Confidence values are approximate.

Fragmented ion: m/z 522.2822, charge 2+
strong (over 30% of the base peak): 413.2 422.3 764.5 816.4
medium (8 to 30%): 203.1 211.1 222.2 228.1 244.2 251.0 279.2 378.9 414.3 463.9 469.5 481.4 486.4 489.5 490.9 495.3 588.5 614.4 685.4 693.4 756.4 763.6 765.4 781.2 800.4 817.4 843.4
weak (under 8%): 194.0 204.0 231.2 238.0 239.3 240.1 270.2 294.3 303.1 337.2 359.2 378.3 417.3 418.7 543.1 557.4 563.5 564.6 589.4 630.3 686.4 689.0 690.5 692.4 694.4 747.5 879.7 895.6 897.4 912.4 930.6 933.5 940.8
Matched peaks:
816.4,y8
413.2,b4-NH3
685.4,y7
228.1,b2
800.4,b8
614.4,y6
244.2,y2
211.1,b2-NH3
414.3,y4
817.4,y8 isotope
463.9,y9-H2O++
359.2,b3
686.4,y7 isotope
630.3,b6
897.4,b9
First choice: VQMAAEGLPK
Posterior probability: 99%
Molecular formula: C45H78N12O14S; Monoisotopic mass: 1042.5481 Da; Precursor error: +1.7 ppm; Backbone bonds with an ion: 6 of 9; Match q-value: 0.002; Protein match: Flagellar M-ring protein (fliF, P23447); Order taken from the database: V1-Q2, A5-E6, G7-L8

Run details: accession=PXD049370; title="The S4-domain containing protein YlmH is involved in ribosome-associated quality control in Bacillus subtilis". The sample was obtained from Bacillus subtilis subsp. subtilis str. 168. Conditions of this sample: strain: 168; material: cells; medium: LB; extract: anti-FLAG affinity pull-down, in-gel tryptic digest. The protease used was trypsin. The mass spectrometer used for acquisition was Q Exactive Plus. Fragment tolerance: 0.5 m/z.